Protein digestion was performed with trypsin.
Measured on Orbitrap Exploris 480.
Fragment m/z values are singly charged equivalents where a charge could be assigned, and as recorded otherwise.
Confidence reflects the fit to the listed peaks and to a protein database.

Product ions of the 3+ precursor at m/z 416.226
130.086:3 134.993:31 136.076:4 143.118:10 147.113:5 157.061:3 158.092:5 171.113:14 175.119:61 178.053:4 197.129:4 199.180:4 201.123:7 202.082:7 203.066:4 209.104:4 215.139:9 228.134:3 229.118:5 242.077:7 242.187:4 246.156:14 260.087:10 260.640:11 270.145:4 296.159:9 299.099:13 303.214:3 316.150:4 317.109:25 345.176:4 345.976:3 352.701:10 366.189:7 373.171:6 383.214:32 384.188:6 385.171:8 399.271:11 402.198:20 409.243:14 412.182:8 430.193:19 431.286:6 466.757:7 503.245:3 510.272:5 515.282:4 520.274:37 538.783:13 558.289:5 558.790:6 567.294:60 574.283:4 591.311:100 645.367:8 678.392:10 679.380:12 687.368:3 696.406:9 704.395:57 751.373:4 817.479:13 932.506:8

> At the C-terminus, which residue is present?
Arginine, symbol R.

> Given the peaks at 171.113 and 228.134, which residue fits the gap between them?
The gap is 57.021, which matches glycine (G), residue mass 57.021.

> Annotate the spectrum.
175.119 -> y1, 246.156 -> y2, 383.214 -> y3, 520.274 -> y4, 260.640 -> y4(2+), 591.311 -> y5, 296.159 -> y5(2+), 704.395 -> y6, 352.701 -> y6(2+), 817.479 -> y7, 409.243 -> y7(2+), 932.506 -> y8, 466.757 -> y8(2+), 510.272 -> y9(2+), 538.783 -> y10(2+), 567.294 -> y11(2+), 171.113 -> b2, 228.134 -> b3, 430.193 -> b5, 158.092 -> y1-NH3, 366.189 -> y3-NH3, 503.245 -> y4-NH3, 574.283 -> y5-NH3, 687.368 -> y6-NH3, 558.289 -> y11-H2O(2+), 412.182 -> b5-H2O, 143.118 -> a2, 402.198 -> a5, 201.123 -> int. DL-CO, 202.082 -> int. GGS, 203.066 -> int. SD, 209.104 -> int. AH, 229.118 -> int. DL, 242.077 -> int. GSD-H2O, 260.087 -> int. GSD, 316.150 -> int. SDL, 317.109 -> int. GGSD, 373.171 -> int. GSDL, 558.790 -> y11-H2O(2+) 13C

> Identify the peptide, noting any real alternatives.
IGGSDLIAHHAR (0.99)

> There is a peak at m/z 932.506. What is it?
The ion y8 gives the peak at m/z 932.506; it corresponds to the last 8 residues (DLIAHHAR), charge 1+.